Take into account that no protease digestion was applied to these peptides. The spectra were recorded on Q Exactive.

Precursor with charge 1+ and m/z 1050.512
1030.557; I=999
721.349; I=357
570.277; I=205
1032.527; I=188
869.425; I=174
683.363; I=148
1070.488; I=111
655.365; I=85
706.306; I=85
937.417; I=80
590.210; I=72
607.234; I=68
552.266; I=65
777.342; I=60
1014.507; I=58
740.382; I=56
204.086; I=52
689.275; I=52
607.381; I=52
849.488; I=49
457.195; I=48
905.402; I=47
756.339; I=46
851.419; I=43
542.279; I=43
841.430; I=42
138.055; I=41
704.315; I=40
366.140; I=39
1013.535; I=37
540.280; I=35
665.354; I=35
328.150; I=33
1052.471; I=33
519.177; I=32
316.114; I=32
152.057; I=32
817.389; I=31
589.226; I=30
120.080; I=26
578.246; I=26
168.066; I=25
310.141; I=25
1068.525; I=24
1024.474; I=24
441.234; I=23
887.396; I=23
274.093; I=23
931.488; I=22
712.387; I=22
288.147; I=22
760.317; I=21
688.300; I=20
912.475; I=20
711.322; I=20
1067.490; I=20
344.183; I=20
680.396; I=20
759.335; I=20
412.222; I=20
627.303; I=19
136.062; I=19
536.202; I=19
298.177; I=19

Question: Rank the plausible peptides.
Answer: LPETELGEY, probability 90%

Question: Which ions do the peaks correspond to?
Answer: [(441.23, "b4"), (542.28, "a5"), (552.27, "b5-H2O"), (570.28, "b5"), (655.37, "a6"), (665.35, "b6-H2O"), (683.36, "b6"), (711.32, "y6"), (712.39, "a7"), (740.38, "b7"), (841.43, "a8"), (851.42, "b8-H2O"), (869.43, "b8"), (937.42, "y8")]

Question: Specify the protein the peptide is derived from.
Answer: Ubiquitin-like protein 7 (UBL7, Q96S82), residues 25 to 33.